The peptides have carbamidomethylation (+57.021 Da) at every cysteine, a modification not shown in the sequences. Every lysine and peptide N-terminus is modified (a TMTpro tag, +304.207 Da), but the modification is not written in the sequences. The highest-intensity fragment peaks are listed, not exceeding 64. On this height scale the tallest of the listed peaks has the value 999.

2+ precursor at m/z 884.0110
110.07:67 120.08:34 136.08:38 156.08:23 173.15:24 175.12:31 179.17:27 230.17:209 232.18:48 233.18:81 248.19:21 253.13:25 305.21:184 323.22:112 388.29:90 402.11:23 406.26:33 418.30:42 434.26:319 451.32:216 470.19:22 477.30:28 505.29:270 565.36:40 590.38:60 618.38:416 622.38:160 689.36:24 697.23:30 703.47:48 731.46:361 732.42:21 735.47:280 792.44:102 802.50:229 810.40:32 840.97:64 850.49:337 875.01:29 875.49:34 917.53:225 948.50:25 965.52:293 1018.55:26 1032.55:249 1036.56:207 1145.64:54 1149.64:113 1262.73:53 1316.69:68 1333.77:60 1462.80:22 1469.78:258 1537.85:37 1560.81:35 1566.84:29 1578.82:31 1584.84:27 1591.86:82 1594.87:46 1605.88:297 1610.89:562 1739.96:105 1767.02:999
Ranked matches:
1) EALLAN(deam)DLGNK (very high)
Elemental formula: C65[13C]14H133N15[15N]4O25
Share of listed intensity explained: 67%
Bonds covered: 10 of 10
Source protein: Delta-aminolevulinic acid dehydratase (LOC103050104, A0A9F2RDY9)
Protein positions: 286-296
Protein's organism: Python bivittatus
Measured neutral mass: 1766.007 Da
Residues the ladder does not order: none
Fragment matches:
110.07 67 n/a
120.08 34 n/a
136.08 38 n/a
156.08 23 n/a
173.15 24 n/a
175.12 31 n/a
179.17 27 n/a
230.17 209 n/a
232.18 48 n/a
233.18 81 n/a
248.19 21 n/a
253.13 25 n/a
305.21 184 whole tag
323.22 112 n/a
388.29 90 n/a
402.11 23 n/a
406.26 33 a1
418.30 42 n/a
434.26 319 b1
451.32 216 y1
470.19 22 n/a
477.30 28 a2
505.29 270 b2
565.36 40 y2
590.38 60 a3
618.38 416 b3
622.38 160 y3
689.36 24 n/a
697.23 30 n/a
703.47 48 a4
731.46 361 b4
732.42 21 n/a
735.47 280 y4
792.44 102 n/a
802.50 229 b5
810.40 32 n/a
840.97 64 n/a
850.49 337 y5
875.01 29 precursor-H2O++
875.49 34 precursor-NH3++
917.53 225 b6
948.50 25 y6-NH3
965.52 293 y6
1018.55 26 y7-H2O
1032.55 249 b7
1036.56 207 y7
1145.64 54 b8
1149.64 113 y8
1262.73 53 y9
1316.69 68 b10
1333.77 60 y10
1462.80 22 n/a
1469.78 258 n/a
1537.85 37 n/a
1560.81 35 n/a
1566.84 29 n/a
1578.82 31 n/a
1584.84 27 n/a
1591.86 82 n/a
1594.87 46 n/a
1605.88 297 n/a
1610.89 562 n/a
1739.96 105 n/a
1767.02 999 precursor

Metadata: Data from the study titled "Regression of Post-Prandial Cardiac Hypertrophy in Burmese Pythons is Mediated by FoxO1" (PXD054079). In terms of species, the sample is from Python bivittatus. The sample: material: heart ventricle tissue; mixed: pooled feeding timepoints (TMT multiplex). Enzymatic digestion was performed using trypsin. MS/MS acquired on Q Exactive HF-X. Processing: isotope clusters collapsed and converted to charge 1; other peaks left as measured.